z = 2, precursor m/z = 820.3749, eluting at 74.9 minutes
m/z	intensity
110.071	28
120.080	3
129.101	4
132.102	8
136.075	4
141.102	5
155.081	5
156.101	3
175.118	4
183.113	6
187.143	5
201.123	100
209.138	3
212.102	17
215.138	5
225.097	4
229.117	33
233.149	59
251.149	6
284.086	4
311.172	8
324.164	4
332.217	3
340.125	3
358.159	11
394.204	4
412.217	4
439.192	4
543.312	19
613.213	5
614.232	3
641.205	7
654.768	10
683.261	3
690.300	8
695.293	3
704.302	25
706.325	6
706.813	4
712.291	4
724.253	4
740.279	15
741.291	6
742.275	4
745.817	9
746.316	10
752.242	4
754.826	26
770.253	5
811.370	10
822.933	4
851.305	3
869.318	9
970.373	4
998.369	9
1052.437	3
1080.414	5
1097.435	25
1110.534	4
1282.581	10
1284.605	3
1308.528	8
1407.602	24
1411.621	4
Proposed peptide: DLEGDEDSHVPNVTL - firm, 99%
Formula: C68H106N18O29
Monoisotopic mass: 1638.7373 Da
Explained intensity: 75%
Species: Homo sapiens
Specificity: one end was not made by the enzyme
Order taken from the database: D1-L2, G4-D5, E6-H9, P11-N12
Ion assignments:
mz,ion
110.071,imm H
132.102,y1
201.123,a2
212.102,int PN
215.138,y2-H2O
225.097,int SH
229.117,b2
233.149,y2
311.172,int VPN
324.164,int SHV
332.217,y3
340.125,int DSH
358.159,b3
412.217,int PNVT
439.192,int DSHV
543.312,y5
654.768,b12++
695.293,b13-H2O++
704.302,b13++
745.817,b14-H2O++
746.316,b14-NH3++
754.826,b14++
811.370,prec-H2O++
970.373,a9
998.369,b9
1097.435,b10
1110.534,y10
1282.581,y12
1308.528,b12
1407.602,b13
1411.621,y13

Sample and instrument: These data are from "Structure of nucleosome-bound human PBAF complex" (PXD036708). Species: Homo sapiens. Sample conditions: strain: Expi293F; material: purified recombinant PBAF complex bound to acetylated nucleosome; treatment: DSS cross-linking with ADP-BeF3. Protease used: trypsin. Setup: Q Exactive, HCD.